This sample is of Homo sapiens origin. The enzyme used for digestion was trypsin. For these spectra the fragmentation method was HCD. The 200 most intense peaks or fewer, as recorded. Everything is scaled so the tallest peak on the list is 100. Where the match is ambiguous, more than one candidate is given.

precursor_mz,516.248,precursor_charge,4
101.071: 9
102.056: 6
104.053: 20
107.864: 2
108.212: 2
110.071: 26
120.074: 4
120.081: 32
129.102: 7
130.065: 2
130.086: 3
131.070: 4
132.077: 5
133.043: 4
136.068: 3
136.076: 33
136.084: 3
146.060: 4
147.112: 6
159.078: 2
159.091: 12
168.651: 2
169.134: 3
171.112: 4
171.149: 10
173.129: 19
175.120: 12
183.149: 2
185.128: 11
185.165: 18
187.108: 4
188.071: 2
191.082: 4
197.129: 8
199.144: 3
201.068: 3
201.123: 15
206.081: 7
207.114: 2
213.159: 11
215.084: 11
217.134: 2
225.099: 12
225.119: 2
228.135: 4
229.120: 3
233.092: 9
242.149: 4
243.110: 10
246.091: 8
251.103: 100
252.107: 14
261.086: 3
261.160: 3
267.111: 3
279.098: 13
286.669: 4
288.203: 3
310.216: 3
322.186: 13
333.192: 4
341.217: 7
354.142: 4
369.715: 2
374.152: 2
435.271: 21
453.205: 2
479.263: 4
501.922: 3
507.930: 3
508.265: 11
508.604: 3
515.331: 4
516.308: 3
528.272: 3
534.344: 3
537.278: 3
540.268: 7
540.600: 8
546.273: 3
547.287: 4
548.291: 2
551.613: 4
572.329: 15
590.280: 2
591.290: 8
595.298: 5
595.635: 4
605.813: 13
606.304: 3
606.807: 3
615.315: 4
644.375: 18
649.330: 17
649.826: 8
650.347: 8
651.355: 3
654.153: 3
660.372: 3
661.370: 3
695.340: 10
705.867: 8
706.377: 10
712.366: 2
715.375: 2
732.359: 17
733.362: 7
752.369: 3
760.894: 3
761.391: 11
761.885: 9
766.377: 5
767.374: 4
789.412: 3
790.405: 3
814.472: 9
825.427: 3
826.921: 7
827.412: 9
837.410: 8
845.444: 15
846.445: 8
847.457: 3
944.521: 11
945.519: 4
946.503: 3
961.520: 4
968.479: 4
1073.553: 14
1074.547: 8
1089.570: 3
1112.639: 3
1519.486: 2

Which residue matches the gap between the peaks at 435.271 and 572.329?
The step is 137.058; histidine (H) has residue mass 137.059 and matches it.

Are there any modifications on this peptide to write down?
Yes: carbamidomethylation on C12.

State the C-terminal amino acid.
Arginine, written R.

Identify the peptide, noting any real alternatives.
  DYMNQLSHEVLC[Carbamidomethyl]HIFR | 99%

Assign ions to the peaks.
y_1 = 175.120, y_2 = 322.186, y_3 = 435.271, y_4 = 572.329, y_4++ = 286.669, y_5 = 732.359, y_6 = 845.444, y_7 = 944.521, y_8 = 1073.553, y_8++ = 537.278, y_9++ = 605.813, y_10++ = 649.330, y_11++ = 705.867, y_13++ = 826.921, y_13+++ = 551.613, y_14+++ = 595.298, b_2 = 279.098, y_8-H2O++ = 528.272, y_12-H2O++ = 760.894, y_12-NH3++ = 761.391, b_2-H2O = 261.086, a_2 = 251.103, internal LS-CO = 173.129, internal VL-CO = 185.165, internal LS = 201.123, internal VL = 213.159, internal SH = 225.099, internal EV = 229.120, internal QL = 242.149, internal NQ = 243.110, internal MN = 246.091, internal IF = 261.160, internal SHE = 354.142, internal SHEV = 453.205, internal HEVL = 479.263, Imm-Q = 101.071, Imm-E = 102.056, Imm-M = 104.053, Imm-H = 110.071, Imm-F = 120.081, Imm-C(cam) = 133.043, Imm-Y = 136.076, a_2 M+1 = 252.107, y_14+++ M+1 = 595.635, y_10++ M+1 = 649.826, y_5 M+1 = 733.362, y_6 M+1 = 846.445, y_6 M+2 = 847.457, y_7 M+1 = 945.519, y_8 M+1 = 1074.547